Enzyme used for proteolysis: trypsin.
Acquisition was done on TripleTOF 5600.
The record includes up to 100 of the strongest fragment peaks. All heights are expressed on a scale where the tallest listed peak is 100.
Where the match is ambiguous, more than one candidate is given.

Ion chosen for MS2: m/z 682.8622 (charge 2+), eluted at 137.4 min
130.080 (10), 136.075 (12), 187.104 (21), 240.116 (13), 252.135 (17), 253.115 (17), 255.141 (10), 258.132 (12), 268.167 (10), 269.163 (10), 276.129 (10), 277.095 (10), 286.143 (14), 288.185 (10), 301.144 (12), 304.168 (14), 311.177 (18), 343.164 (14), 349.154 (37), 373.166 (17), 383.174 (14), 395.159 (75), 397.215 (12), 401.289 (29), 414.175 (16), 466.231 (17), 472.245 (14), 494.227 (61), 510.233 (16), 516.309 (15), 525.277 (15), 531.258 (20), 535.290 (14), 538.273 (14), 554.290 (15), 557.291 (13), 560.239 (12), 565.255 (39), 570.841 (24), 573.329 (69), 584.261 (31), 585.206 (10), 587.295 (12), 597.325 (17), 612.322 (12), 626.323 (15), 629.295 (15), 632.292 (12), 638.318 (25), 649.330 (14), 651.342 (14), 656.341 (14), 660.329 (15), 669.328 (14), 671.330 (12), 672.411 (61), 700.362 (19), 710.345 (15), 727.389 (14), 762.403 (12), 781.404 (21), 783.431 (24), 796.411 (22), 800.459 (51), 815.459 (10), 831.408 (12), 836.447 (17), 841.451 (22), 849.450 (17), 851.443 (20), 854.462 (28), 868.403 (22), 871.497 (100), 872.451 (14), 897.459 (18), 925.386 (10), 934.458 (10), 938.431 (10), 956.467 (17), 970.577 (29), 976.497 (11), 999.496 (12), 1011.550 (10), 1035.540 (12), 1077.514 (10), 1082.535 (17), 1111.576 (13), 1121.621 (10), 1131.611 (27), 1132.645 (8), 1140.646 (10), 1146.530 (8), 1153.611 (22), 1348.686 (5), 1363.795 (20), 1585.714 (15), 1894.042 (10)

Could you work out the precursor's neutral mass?
1363.710 Da, obtained as 2 × (m/z − 1.00728).

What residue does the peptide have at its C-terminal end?
The residue is arginine (R).

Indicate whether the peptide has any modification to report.
Yes: cyclisation to pyroglutamate on the N-terminus.

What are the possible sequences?
1. (pyro)-QPADVAQVGDLIR 99%

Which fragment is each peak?
871.497 (y8), 395.159 (b4), 573.329 (y5), 494.227 (b5), 672.411 (y6), 800.459 (y7), 565.255 (b6), 401.289 (y3), 970.577 (y9), 854.462 (y8-NH3), 783.431 (y7-NH3), 252.135 (a3), 466.231 (a5), 516.309 (y4), 831.408 (b9-H2O), 1077.514 (b11)

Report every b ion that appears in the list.
b4, b5, b6 and b11.

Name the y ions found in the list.
y3, y4, y5, y6, y7, y8 and y9.

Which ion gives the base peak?
m/z 871.497 = y8; the last 8 residues (AQVGDLIR), charge 1+.

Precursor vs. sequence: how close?
By calculation the m/z is 682.8621, which means an error of +0.2 ppm.